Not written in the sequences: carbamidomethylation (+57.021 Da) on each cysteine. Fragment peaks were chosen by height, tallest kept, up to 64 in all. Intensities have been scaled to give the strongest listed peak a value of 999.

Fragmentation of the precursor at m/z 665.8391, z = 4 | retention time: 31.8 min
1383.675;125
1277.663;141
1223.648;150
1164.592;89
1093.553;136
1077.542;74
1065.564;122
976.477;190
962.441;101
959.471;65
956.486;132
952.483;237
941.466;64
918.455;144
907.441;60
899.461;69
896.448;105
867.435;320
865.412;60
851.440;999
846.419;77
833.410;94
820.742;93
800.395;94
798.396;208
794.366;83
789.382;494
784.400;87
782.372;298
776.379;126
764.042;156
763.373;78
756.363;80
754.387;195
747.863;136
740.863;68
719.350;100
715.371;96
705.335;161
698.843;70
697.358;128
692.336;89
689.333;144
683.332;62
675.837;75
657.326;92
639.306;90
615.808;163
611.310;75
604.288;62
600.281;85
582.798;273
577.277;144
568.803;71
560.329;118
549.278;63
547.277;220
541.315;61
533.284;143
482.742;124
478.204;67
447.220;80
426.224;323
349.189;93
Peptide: SLVAYHEVGHAICGTLTPGHDAVQK
ID confidence: 99%
Next best: none in contention
Modifications: only the fixed ones
Chemical formula: C116H182N34O36S
Precursor error: +3.6 ppm
Intensity explained: 66%
Bonds covered: 15 of 24
Neutral mass: 2659.327 Da
Order not fixed by the main ion series: S1-L2, V3-A4, Y5-E7, H20-K25
What each peak is:
1383.675;125 (y13+)
1277.663;141 (b12+)
1223.648;150 (y12+)
1164.592;89 (b11+)
1093.553;136 (b10+)
1077.542;74 (unassigned)
1065.564;122 (y10+)
976.477;190 (unassigned)
962.441;101 (unassigned)
959.471;65 (unassigned)
956.486;132 (b9+)
952.483;237 (y9+)
941.466;64 (unassigned)
918.455;144 (unassigned)
907.441;60 (unassigned)
899.461;69 (b8+)
896.448;105 (b17-H2O++)
867.435;320 (unassigned)
865.412;60 (unassigned)
851.440;999 (y8+)
846.419;77 (unassigned)
833.410;94 (y8-H2O+)
820.742;93 (y23+++)
800.395;94 (b7+)
798.396;208 (b15++)
794.366;83 (unassigned)
789.382;494 (b15-H2O++)
784.400;87 (y15++)
782.372;298 (b7-H2O+)
776.379;126 (unassigned)
764.042;156 (y21+++)
763.373;78 (unassigned)
756.363;80 (unassigned)
754.387;195 (y7+)
747.863;136 (b14++)
740.863;68 (unassigned)
719.350;100 (b13++)
715.371;96 (unassigned)
705.335;161 (unassigned)
698.843;70 (unassigned)
697.358;128 (y6+)
692.336;89 (y13++)
689.333;144 (unassigned)
683.332;62 (y13-H2O++)
675.837;75 (unassigned)
657.326;92 (unassigned)
639.306;90 (unassigned)
615.808;163 (y23++++)
611.310;75 (unassigned)
604.288;62 (unassigned)
600.281;85 (unassigned)
582.798;273 (b11++)
577.277;144 (int PGHDAV)
568.803;71 (unassigned)
560.329;118 (unassigned)
549.278;63 (unassigned)
547.277;220 (b10++)
541.315;61 (unassigned)
533.284;143 (y10++)
482.742;124 (unassigned)
478.204;67 (int PGHDA)
447.220;80 (unassigned)
426.224;323 (y8++)
349.189;93 (y6++)

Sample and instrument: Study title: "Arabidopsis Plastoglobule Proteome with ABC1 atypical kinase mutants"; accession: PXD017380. Organism: Arabidopsis thaliana. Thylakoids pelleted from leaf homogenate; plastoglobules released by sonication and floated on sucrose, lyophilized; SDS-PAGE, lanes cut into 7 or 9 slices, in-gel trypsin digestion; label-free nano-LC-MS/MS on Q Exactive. Sample conditions: strain: Col-0; time: 2.5 weeks growth; medium: soil, 16 hour photoperiod. Peptides were generated by digestion with trypsin. The measurements were made on Q Exactive.